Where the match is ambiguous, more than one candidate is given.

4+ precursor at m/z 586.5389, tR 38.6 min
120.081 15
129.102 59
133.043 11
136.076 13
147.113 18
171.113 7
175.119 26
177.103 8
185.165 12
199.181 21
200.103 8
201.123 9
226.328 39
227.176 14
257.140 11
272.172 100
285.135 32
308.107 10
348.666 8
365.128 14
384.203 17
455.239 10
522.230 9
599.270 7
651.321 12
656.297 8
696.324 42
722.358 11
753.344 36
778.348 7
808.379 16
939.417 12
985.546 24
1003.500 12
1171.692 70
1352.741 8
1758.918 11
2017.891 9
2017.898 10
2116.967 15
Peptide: ILVSSSRPQSPDHMSDASVSSR
ID confidence: 60%
Alternative assignments: other (confidence 40%)
Neutral mass: 2342.126 Da
Fragment ions: y1 (175.119), a2 (199.181), b2 (227.176), y8 (808.379), y9 (939.417), y19 (2017.898), y20 (2116.967)

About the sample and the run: In terms of species, the sample is from Rattus norvegicus. Experimental condition: strain: Brown Norway; material: visual cortex; treatment: orchiectomy. Peptides were produced with trypsin as the protease. Which instrument? Orbitrap Exploris 480.